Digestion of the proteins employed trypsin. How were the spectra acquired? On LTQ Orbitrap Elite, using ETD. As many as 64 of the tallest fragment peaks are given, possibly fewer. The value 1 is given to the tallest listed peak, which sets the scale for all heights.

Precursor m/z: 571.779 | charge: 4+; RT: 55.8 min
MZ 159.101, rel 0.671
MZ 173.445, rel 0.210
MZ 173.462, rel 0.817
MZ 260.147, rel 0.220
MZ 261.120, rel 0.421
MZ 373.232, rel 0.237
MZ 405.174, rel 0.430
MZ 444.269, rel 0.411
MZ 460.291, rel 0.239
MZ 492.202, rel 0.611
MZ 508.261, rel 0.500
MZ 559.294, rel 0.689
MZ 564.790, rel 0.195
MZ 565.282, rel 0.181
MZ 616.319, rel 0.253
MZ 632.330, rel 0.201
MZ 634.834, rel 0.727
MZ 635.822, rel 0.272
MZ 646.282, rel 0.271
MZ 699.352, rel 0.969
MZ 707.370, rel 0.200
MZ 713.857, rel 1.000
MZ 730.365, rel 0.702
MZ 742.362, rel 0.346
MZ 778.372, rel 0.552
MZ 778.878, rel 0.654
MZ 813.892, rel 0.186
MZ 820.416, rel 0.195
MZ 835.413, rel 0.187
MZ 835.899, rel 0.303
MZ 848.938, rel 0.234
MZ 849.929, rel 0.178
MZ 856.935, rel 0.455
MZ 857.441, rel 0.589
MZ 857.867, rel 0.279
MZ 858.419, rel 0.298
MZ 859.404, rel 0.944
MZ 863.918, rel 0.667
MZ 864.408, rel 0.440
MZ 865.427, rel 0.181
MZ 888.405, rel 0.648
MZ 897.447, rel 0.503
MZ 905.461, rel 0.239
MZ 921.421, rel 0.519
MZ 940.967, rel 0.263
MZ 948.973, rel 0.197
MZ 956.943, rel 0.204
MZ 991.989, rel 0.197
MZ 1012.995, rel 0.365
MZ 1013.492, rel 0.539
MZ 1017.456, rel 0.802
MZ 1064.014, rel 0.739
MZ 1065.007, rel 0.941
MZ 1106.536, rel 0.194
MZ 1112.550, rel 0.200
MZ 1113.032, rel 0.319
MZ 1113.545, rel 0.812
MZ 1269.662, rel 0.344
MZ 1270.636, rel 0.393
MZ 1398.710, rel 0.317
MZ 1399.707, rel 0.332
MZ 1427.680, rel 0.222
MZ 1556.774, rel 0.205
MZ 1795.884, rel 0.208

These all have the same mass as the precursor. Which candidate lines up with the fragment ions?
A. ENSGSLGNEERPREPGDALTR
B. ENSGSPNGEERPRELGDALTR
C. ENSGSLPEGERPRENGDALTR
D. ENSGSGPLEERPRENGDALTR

(D)
Matches (c and z ions) = 18 for A, 20 for B, 28 for C and 30 for D.

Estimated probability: 99%
What each peak is:
460.291,y4
159.101,z1 +R
260.147,z2 +T
373.232,z3 +L
444.269,z4 +A
559.294,z5 +D
616.319,z6 +G
730.365,z7 +N
859.404,z8 +E
508.261,z9^2 +R
1112.550,z10 +P
634.834,z11^2 +R
699.352,z12^2 +E
820.416,z14^2 +LE
897.447,z16^2 +GP
940.967,z17^2 +S
1012.995,z19^2 +SG
261.120,c2 +EN
405.174,c4 +SG
492.202,c5 +S
646.282,c7 +GP
888.405,c9 +LE
1017.456,c10 +E
713.857,c13^2 +RPR
778.372,c14^2 +E
835.413,c15^2 +N
863.918,c16^2 +G
921.421,c17^2 +D
956.943,c18^2 +A
1013.492,c19^2 +L
1064.014,c20^2 +T
1269.662,z11+H
1398.710,z12+H
778.878,c14^2 M+1
1399.707,z12+H M+1